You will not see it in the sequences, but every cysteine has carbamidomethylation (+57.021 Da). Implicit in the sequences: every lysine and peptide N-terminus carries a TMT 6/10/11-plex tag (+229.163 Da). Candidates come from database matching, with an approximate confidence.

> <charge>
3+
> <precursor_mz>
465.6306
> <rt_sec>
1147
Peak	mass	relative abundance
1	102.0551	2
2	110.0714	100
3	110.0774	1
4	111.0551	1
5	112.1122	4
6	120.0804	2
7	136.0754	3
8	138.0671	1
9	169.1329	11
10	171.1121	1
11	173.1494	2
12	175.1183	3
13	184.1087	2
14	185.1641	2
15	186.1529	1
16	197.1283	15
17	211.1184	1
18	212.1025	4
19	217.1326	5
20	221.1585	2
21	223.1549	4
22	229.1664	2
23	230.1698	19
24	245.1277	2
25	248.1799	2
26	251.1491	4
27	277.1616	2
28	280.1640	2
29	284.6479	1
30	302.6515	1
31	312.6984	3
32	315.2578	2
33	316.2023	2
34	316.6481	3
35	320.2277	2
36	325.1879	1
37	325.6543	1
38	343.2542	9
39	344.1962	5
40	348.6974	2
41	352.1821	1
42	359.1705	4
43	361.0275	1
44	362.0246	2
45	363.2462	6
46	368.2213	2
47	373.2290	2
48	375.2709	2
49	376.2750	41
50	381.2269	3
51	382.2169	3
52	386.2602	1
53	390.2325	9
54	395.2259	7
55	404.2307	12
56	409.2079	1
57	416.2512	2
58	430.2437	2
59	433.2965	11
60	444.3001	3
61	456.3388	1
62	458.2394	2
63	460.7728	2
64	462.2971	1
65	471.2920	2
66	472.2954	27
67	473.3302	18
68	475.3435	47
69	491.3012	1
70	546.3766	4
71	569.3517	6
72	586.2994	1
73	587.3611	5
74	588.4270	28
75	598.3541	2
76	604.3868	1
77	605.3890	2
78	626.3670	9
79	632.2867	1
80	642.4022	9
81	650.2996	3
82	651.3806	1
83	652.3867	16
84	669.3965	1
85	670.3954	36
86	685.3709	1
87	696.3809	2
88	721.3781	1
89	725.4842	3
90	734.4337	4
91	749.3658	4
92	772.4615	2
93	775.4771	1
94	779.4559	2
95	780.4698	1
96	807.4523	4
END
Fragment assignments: y1 (376.2750); y2 (475.3435); y3 (588.4270); y4 (725.4842); y4 2+ (363.2462); y6 2+ (462.2971); b1 (343.2542); b2 (472.2954); b3 (569.3517); b4 (670.3954); b5 (807.4523); b5 2+ (404.2307); b6 2+ (460.7728); b4-H2O (652.3867); b5-H2O 2+ (395.2259); a1 (315.2578); a2 (444.3001); a4 (642.4022); a5 (779.4559); internal HL-CO (223.1549); internal HL (251.1491); imm E (102.0551); imm H (110.0714); cleaved tag (230.1698)
Putative IDs:
- LEPTHLVK [0.99]
Modified residues: only the fixed ones
Elemental formula: C59[13C]8H113N13[15N]2O16
Calculated monoisotopic mass: 1393.8699 Da
Error: +0.1 ppm
Matched intensity: 65%
Bond coverage: 7 of 7
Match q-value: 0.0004
Measured neutral mass: 1393.870 Da
Stretches of unproven order: none

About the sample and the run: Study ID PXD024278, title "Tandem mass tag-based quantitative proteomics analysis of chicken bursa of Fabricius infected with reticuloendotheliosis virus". organism=Gallus gallus. Sample conditions: strain: specific-pathogen-free chicken; material: bursa of Fabricius; fraction: 5. The protease used was trypsin. These are HCD spectra acquired on Q Exactive Plus.